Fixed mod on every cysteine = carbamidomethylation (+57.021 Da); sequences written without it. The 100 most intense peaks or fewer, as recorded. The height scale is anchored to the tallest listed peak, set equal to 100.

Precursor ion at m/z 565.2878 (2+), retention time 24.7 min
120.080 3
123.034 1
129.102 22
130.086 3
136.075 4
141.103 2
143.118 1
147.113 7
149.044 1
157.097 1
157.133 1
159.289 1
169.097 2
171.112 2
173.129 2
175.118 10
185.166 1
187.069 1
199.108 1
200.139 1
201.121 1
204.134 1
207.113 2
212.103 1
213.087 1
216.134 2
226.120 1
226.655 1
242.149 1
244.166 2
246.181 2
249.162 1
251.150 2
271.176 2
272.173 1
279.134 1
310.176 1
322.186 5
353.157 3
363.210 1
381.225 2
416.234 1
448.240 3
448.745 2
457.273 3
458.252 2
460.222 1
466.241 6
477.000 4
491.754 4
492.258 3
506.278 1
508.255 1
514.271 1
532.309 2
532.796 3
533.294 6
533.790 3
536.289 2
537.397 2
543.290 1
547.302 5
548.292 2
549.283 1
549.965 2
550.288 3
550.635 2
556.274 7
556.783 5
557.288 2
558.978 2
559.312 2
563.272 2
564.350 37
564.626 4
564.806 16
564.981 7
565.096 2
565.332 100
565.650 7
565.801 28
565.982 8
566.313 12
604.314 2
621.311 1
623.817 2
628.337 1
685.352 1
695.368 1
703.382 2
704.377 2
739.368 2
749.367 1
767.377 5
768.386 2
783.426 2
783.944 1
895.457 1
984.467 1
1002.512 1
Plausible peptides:
1) FSKYM[Oxidation]PNVK (almost certain, 99%)
Mods: oxidation on M5
Molecular formula: C52H80N12O14S
Monoisotopic mass: 1128.5638 Da
Backbone bonds with an ion: 7 of 8
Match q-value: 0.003
Protein match: Spliceosome RNA helicase DDX39B (DDX39B, Q13838)
Fragment assignments:
ion	m/z
y1	147.113
y2	246.181
y4	457.273
y5	604.314
y6	767.377
y7(2+)	448.240
y8(2+)	491.754
y1-H2O	129.102
y1-NH3	130.086
y6-CH4SO	703.382
b4-H2O	508.255
a2	207.113
parent-CH4SO(2+)	533.294
imm. F	120.080
imm. Y	136.075
y7(2+) M+1	448.745
y8(2+) M+1	492.258
y6 M+1	768.386

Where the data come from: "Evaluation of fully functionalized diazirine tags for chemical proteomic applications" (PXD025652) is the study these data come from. Species sampled: Homo sapiens. Digestion of the proteins employed trypsin. Precursors were fragmented using HCD; instrument: Orbitrap Fusion Lumos.